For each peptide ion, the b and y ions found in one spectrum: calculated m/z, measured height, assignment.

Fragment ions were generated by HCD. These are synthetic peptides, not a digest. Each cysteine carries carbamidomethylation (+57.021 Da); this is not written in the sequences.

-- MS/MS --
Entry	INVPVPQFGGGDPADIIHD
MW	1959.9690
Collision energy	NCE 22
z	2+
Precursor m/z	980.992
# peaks
- (228.134 m/z, 0.25) [b2]
- (271.104 m/z, 0.07) [y2]
- (327.203 m/z, 0.30) [b3]
- (384.188 m/z, 0.03) [y3]
- (424.255 m/z, 0.09) [b4]
- (497.272 m/z, 0.03) [y4]
- (523.324 m/z, 0.38) [b5]
- (612.299 m/z, 0.01) [y5]
- (719.833 m/z, 0.42) [y14++]
- (748.435 m/z, 0.03) [b7]
- (780.389 m/z, 0.13) [y7]
- (817.894 m/z, 1.00) [y16++]
- (867.428 m/z, 0.21) [y17++]
- (895.504 m/z, 0.05) [b8]
- (914.473 m/z, 0.04) [b18++]
- (924.450 m/z, 0.02) [y18++]
- (1009.458 m/z, 0.02) [y10]
- (1066.480 m/z, 0.07) [y11]
- (1181.595 m/z, 0.04) [b12]
- (1213.548 m/z, 0.04) [y12]
- (1438.660 m/z, 0.39) [y14]
- (1537.728 m/z, 0.01) [y15]
- (1634.781 m/z, 0.13) [y16]
- (1690.880 m/z, 0.01) [b17]

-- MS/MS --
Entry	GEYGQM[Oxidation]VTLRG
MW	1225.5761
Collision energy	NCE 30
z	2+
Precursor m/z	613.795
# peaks
- (187.071 m/z, 0.36) [b2]
- (232.140 m/z, 0.21) [y2]
- (345.224 m/z, 0.23) [y3]
- (350.135 m/z, 0.09) [b3]
- (407.156 m/z, 0.05) [b4]
- (410.721 m/z, 0.14) [y7++]
- (439.232 m/z, 0.11) [y8++]
- (446.272 m/z, 0.72) [y4]
- (520.763 m/z, 0.76) [y9++]
- (545.341 m/z, 0.52) [y5]
- (692.376 m/z, 0.58) [y6]
- (820.435 m/z, 0.22) [y7]
- (877.456 m/z, 1.00) [y8]
- (1040.519 m/z, 0.31) [y9]

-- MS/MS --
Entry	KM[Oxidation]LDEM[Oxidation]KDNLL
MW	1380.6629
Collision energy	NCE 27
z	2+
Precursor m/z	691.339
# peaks
- (245.186 m/z, 0.14) [y2]
- (276.138 m/z, 0.13) [b2]
- (389.222 m/z, 0.10) [b3]
- (504.249 m/z, 0.26) [b4]
- (512.228 m/z, 0.11) [b8++]
- (569.249 m/z, 0.49) [b9++]
- (625.791 m/z, 1.00) [b10++]
- (633.291 m/z, 0.13) [b5]
- (749.386 m/z, 0.16) [y6]
- (780.327 m/z, 0.18) [b6]
- (878.429 m/z, 0.17) [y7]
- (908.422 m/z, 0.09) [b7]
- (993.456 m/z, 0.23) [y8]
- (1023.449 m/z, 0.15) [b8]
- (1106.540 m/z, 0.27) [y9]
- (1253.575 m/z, 0.26) [y10]

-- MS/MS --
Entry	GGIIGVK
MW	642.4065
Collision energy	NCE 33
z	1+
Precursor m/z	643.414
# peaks
- (147.113 m/z, 0.40) [y1]
- (228.134 m/z, 0.56) [b3]
- (246.181 m/z, 0.27) [y2]
- (303.203 m/z, 1.00) [y3]
- (341.218 m/z, 0.13) [b4]
- (398.240 m/z, 0.47) [b5]
- (416.287 m/z, 0.68) [y4]
- (497.308 m/z, 0.17) [b6]
- (529.371 m/z, 0.05) [y5]
- (586.392 m/z, 0.03) [y6]

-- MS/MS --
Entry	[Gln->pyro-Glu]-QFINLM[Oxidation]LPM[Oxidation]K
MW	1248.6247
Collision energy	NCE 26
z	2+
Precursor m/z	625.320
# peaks
- (147.113 m/z, 0.19) [y1]
- (259.108 m/z, 0.05) [b2]
- (294.148 m/z, 0.08) [y2]
- (372.192 m/z, 0.24) [b3]
- (391.201 m/z, 1.00) [y3]
- (439.727 m/z, 0.16) [y7++]
- (486.235 m/z, 0.42) [b4]
- (496.269 m/z, 0.14) [y8++]
- (504.285 m/z, 0.42) [y4]
- (599.319 m/z, 0.61) [b5]
- (651.320 m/z, 0.81) [y5]
- (746.354 m/z, 0.26) [b6]
- (764.404 m/z, 0.45) [y6]
- (878.447 m/z, 0.63) [y7]
- (991.531 m/z, 0.05) [y8]

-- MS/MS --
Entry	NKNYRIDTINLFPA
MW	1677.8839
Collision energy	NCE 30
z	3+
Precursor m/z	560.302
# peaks
- (187.108 m/z, 1.00) [y2]
- (243.145 m/z, 0.02) [b2]
- (334.176 m/z, 0.02) [y3]
- (503.259 m/z, 0.03) [b8++]
- (559.801 m/z, 0.07) [b9++]
- (616.823 m/z, 0.36) [b10++]
- (673.365 m/z, 0.19) [b11++]
- (676.353 m/z, 0.01) [b5]
- (746.899 m/z, 0.04) [b12++]
- (904.464 m/z, 0.01) [b7]
- (1118.595 m/z, 0.01) [b9]
- (1232.638 m/z, 0.03) [b10]
- (1345.722 m/z, 0.02) [b11]

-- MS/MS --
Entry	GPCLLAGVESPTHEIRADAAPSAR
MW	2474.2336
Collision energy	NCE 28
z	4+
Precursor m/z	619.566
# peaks
- (155.081 m/z, 0.10) [b2]
- (175.119 m/z, 0.02) [y1]
- (315.112 m/z, 0.49) [b3]
- (428.196 m/z, 0.20) [b4]
- (430.241 m/z, 0.02) [y4]
- (431.893 m/z, 0.02) [y12+++]
- (457.744 m/z, 0.02) [y9++]
- (465.576 m/z, 0.01) [y13+++]
- (497.927 m/z, 0.13) [y14+++]
- (514.286 m/z, 0.15) [y10++]
- (526.938 m/z, 0.26) [y15+++]
- (541.280 m/z, 0.14) [b5]
- (569.952 m/z, 0.12) [y16+++]
- (572.315 m/z, 0.09) [y6]
- (578.807 m/z, 0.06) [y11++]
- (596.974 m/z, 0.01) [b17+++]
- (602.975 m/z, 0.11) [y17+++]
- (612.317 m/z, 0.12) [b6]
- (621.982 m/z, 0.72) [y18+++]
- (645.661 m/z, 1.00) [y19+++]
- (647.337 m/z, 0.08) [y12++]
- (669.339 m/z, 0.06) [b7]
- (683.355 m/z, 0.63) [y20+++]
- (697.860 m/z, 0.07) [y13++]
- (721.050 m/z, 0.24) [y21+++]
- (746.387 m/z, 0.47) [y14++]
- (768.407 m/z, 0.03) [b8]
- (774.394 m/z, 0.14) [y22+++]
- (789.903 m/z, 0.38) [y15++]
- (854.424 m/z, 0.41) [y16++]
- (897.450 m/z, 0.02) [b9]
- (903.958 m/z, 0.04) [y17++]
- (932.469 m/z, 0.20) [y18++]
- (967.988 m/z, 0.17) [y19++]
- (1024.530 m/z, 0.05) [y20++]

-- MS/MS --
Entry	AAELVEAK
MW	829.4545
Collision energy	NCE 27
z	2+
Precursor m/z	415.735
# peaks
- (143.081 m/z, 0.91) [b2]
- (147.113 m/z, 0.15) [y1]
- (218.150 m/z, 0.44) [y2]
- (223.634 m/z, 0.04) [y4++]
- (272.124 m/z, 0.31) [b3]
- (347.193 m/z, 0.50) [y3]
- (380.216 m/z, 0.05) [y7++]
- (385.208 m/z, 0.10) [b4]
- (446.261 m/z, 0.54) [y4]
- (484.277 m/z, 0.05) [b5]
- (559.345 m/z, 0.72) [y5]
- (613.319 m/z, 0.59) [b6]
- (688.388 m/z, 1.00) [y6]
- (759.425 m/z, 0.27) [y7]

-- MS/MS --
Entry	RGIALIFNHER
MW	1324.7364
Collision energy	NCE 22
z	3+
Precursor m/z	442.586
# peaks
- (175.119 m/z, 0.08) [y1]
- (221.114 m/z, 0.08) [y3++]
- (256.171 m/z, 0.03) [b5++]
- (278.135 m/z, 0.11) [y4++]
- (304.162 m/z, 0.10) [y2]
- (312.713 m/z, 0.06) [b6++]
- (327.214 m/z, 0.02) [b3]
- (351.670 m/z, 0.42) [y5++]
- (386.247 m/z, 0.02) [b7++]
- (398.251 m/z, 0.25) [b4]
- (408.212 m/z, 0.16) [y6++]
- (441.220 m/z, 0.27) [y3]
- (464.754 m/z, 0.02) [y7++]
- (511.335 m/z, 1.00) [b5]
- (511.798 m/z, 0.06) [b9++]
- (555.263 m/z, 0.53) [y4]
- (576.320 m/z, 0.07) [b10++]
- (585.325 m/z, 0.05) [y10++]
- (624.419 m/z, 0.64) [b6]
- (702.332 m/z, 0.74) [y5]
- (771.488 m/z, 0.09) [b7]
- (815.416 m/z, 0.09) [y6]
- (885.531 m/z, 0.06) [b8]

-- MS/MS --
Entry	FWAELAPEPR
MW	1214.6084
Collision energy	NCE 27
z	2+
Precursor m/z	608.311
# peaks
- (272.172 m/z, 0.18) [y2]
- (334.155 m/z, 0.56) [b2]
- (405.192 m/z, 0.15) [b3]
- (498.267 m/z, 0.50) [y4]
- (534.235 m/z, 0.10) [b4]
- (534.777 m/z, 0.03) [y9++]
- (569.304 m/z, 0.45) [y5]
- (647.319 m/z, 0.05) [b5]
- (682.388 m/z, 0.31) [y6]
- (718.356 m/z, 0.06) [b6]
- (811.431 m/z, 0.29) [y7]
- (882.468 m/z, 1.00) [y8]
- (1068.547 m/z, 0.02) [y9]